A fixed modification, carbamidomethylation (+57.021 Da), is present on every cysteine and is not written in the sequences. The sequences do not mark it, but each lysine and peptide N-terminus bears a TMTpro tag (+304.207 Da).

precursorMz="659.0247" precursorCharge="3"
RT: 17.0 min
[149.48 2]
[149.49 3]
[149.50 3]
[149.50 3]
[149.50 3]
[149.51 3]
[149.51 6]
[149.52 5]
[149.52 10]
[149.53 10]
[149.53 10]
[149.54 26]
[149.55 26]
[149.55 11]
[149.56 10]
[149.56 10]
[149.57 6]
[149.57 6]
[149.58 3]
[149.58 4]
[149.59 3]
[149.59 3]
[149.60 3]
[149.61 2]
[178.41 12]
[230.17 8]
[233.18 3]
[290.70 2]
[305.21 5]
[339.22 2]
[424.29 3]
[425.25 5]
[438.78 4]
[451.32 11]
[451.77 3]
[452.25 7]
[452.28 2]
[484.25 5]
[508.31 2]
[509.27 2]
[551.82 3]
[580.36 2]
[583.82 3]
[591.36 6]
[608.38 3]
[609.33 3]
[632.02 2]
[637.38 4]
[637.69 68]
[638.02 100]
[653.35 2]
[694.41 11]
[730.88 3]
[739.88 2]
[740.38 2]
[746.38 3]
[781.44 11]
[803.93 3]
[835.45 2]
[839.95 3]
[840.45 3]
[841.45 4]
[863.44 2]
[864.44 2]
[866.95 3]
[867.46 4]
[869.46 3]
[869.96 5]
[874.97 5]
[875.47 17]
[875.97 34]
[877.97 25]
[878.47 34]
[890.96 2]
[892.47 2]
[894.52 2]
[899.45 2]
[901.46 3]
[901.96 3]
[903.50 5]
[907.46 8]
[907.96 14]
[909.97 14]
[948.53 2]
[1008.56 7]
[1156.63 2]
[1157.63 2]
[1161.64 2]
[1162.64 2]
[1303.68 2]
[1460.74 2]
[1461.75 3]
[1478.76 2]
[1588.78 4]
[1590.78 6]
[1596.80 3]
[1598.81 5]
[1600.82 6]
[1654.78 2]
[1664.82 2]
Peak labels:
ion	m/z
p-CH4SO(3+) 13C	638.02
p-CH4SO(3+)	637.69
y5	781.44
y4	694.41
y1	451.32
y7	1008.56
b2-NH3	591.36
intact tag	305.21
b5(2+)	484.25
b5-CH4SO	903.50
y3	637.38
a1	424.29
b11-CH4SO 13C	1461.75
b2	608.38
p-NH3(3+)	653.35
b11-CH4SO	1460.74
b1	452.28
b4-NH3	835.45
y10-CH4SO	1303.68
y2	580.36
y6	894.52
Ranked matches:
1. FRPM[+15.9949]DNLSGGEK, 90%
PTMs: oxidation on M4; Chemical formula: C73[13C]14H141N19[15N]4O26S; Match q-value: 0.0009; Protein match: Structural maintenance of chromosomes protein 1A (SMC1A, Q14683); Residues whose order the peaks leave open: P3-D5

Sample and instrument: This sample is of Homo sapiens origin. Sample conditions: strain: HCT116; material: cell lysate; extract: soluble fraction after 48-58 °C heat gradient; multiplexed treatments: water control, O-acetyl-ADP-ribose, ADP-ribose, nicotinamide, NAD, AMP (1 mM each). Proteins were cut into peptides with trypsin. Instrument = Orbitrap Fusion Lumos; fragmentation = HCD.